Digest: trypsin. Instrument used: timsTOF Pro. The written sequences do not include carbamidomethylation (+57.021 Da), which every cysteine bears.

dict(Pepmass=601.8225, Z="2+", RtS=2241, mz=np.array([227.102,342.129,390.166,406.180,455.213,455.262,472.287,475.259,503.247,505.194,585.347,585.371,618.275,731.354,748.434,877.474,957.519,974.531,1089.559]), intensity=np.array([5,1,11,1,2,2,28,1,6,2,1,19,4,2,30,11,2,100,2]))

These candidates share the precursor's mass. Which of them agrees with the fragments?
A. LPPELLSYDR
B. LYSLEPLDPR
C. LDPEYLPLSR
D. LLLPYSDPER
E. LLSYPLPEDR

LDPEYLPLSR, labeled C.

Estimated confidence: 0.99
Ion assignments: internal PE 227.102; internal DPE 342.129; internal PEY 390.166; b4 455.213; y4-NH3 455.262; y4 472.287; internal PEYL 503.247; internal DPEY 505.194; y5 585.371; b5 618.275; b6 731.354; y6 748.434; y7 877.474; y8 974.531; y9 1089.559